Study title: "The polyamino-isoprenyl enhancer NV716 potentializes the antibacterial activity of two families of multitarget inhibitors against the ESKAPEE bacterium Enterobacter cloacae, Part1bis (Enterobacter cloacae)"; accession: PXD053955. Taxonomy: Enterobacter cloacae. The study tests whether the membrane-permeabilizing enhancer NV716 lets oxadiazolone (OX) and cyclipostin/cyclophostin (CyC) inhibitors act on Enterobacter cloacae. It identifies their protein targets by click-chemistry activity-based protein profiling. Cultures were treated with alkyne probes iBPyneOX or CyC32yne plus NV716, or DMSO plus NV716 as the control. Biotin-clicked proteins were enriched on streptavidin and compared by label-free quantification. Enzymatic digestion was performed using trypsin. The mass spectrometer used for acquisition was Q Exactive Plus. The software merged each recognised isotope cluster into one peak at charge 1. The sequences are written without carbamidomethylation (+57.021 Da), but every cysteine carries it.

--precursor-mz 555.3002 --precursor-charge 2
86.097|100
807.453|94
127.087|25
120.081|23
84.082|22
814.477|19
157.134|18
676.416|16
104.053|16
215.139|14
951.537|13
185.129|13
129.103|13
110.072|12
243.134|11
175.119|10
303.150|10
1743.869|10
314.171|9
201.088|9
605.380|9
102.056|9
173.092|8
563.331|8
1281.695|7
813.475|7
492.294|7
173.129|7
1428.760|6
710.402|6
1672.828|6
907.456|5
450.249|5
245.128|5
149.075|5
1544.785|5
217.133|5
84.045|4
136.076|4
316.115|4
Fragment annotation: 175.119 [y1+], 450.249 [y4+], 563.331 [y5+], 710.402 [y6+], 807.453 [y7+], 303.150 [b2+], 217.133 [internal PF-CO], 245.128 [internal PF], 86.097 [immonium L/I], 104.053 [immonium M], 120.081 [immonium F]
Candidate: MK(carb)PFIFGAR
Est. probability: 0.75
Competing matches: (carb)-MKPFIFGAR (prob. 0.10)
Same sequence; the site is what is uncertain.
Measured neutral mass: 1108.586 Da